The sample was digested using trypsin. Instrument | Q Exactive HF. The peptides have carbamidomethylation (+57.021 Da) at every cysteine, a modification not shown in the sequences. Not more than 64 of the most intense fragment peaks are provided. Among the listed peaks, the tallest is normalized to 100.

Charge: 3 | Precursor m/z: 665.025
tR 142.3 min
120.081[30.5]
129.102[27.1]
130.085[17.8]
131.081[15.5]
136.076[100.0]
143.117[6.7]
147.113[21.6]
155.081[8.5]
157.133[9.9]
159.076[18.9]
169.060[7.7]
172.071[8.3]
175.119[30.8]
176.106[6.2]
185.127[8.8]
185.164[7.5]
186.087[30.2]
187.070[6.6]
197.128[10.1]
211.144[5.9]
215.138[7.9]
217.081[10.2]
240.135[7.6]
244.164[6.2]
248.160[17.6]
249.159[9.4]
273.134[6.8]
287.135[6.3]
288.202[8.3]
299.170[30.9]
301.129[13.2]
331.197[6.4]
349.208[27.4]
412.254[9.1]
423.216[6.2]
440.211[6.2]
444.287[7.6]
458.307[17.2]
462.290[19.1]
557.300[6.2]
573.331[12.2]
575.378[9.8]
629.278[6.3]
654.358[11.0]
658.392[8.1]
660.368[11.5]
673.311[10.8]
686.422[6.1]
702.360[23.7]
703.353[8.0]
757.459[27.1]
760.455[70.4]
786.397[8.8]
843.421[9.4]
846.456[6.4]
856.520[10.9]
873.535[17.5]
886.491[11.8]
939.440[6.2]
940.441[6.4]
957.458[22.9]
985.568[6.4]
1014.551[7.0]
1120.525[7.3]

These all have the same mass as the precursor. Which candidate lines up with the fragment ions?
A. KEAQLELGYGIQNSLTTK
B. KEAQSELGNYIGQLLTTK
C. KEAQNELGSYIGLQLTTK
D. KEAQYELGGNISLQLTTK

Answer: B

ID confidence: 99%
Identified fragments:
129.102  y1-18
130.085  y1-17
136.076  Y immonium
147.113  y1
172.071  int GN
186.087  int GQ
197.128  int LT-18
215.138  int LT
217.081  int SE
240.135  b2-18
248.160  y2
287.135  int AQS
299.170  int IGQ
331.197  y3-18
349.208  y3
412.254  int IGQL
440.211  b4-17
444.287  y4-18
462.290  y4
575.378  y5
673.311  b6
760.455  y7
786.397  b7
843.421  b8
856.520  y8-17
873.535  y8
939.440  b9-18
940.441  b9-17
957.458  b9
1120.525  b10